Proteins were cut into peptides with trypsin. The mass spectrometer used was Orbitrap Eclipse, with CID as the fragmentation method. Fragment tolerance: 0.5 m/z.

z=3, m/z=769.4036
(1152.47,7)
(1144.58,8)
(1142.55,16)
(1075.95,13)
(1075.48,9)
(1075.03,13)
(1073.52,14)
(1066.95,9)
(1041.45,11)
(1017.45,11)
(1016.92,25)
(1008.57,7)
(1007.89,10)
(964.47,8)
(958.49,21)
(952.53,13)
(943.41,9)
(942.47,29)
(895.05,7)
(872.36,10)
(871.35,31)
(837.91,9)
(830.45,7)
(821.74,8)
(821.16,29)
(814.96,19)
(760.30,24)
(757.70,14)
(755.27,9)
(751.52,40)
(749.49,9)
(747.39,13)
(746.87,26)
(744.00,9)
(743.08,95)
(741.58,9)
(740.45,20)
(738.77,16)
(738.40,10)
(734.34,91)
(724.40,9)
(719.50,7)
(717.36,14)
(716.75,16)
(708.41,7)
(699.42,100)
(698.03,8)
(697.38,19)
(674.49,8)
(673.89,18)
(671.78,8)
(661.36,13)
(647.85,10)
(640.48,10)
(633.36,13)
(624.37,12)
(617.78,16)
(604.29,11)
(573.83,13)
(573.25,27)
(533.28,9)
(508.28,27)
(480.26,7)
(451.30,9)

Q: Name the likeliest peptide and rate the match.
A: (tmtpro)-YATGAPVTVTVAHTDDEVR
Confidence in the match: high

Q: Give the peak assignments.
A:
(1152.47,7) [unknown]
(1144.58,8) [unknown]
(1142.55,16) [y10]
(1075.95,13) [unknown]
(1075.48,9) [unknown]
(1075.03,13) [unknown]
(1073.52,14) [unknown]
(1066.95,9) [unknown]
(1041.45,11) [y9]
(1017.45,11) [unknown]
(1016.92,25) [unknown]
(1008.57,7) [unknown]
(1007.89,10) [unknown]
(964.47,8) [b7]
(958.49,21) [unknown]
(952.53,13) [b16 2+]
(943.41,9) [y8 M+1]
(942.47,29) [y8]
(895.05,7) [b15 2+]
(872.36,10) [y7 M+1]
(871.35,31) [y7]
(837.91,9) [unknown]
(830.45,7) [unknown]
(821.74,8) [unknown]
(821.16,29) [unknown]
(814.96,19) [unknown]
(760.30,24) [unknown]
(757.70,14) [unknown]
(755.27,9) [unknown]
(751.52,40) [unknown]
(749.49,9) [unknown]
(747.39,13) [unknown]
(746.87,26) [unknown]
(744.00,9) [unknown]
(743.08,95) [unknown]
(741.58,9) [unknown]
(740.45,20) [a5]
(738.77,16) [unknown]
(738.40,10) [unknown]
(734.34,91) [y6]
(724.40,9) [unknown]
(719.50,7) [unknown]
(717.36,14) [y6-NH3]
(716.75,16) [unknown]
(708.41,7) [unknown]
(699.42,100) [unknown]
(698.03,8) [unknown]
(697.38,19) [b4]
(674.49,8) [unknown]
(673.89,18) [unknown]
(671.78,8) [y12 2+]
(661.36,13) [unknown]
(647.85,10) [unknown]
(640.48,10) [unknown]
(633.36,13) [y5 or b10 2+]
(624.37,12) [unknown]
(617.78,16) [unknown]
(604.29,11) [unknown]
(573.83,13) [unknown]
(573.25,27) [unknown]
(533.28,9) [unknown]
(508.28,27) [unknown]
(480.26,7) [unknown]
(451.30,9) [unknown]

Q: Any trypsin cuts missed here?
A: No site was missed.

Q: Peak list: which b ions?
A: b4, b7, b15 and b16.

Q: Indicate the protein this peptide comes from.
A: histidine kinase (KY5_4409c, A0A291QD47), residues 406 to 424.

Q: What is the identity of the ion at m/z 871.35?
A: The peak at m/z 871.35 is y7: the last 7 residues (HTDDEVR), charge 1+.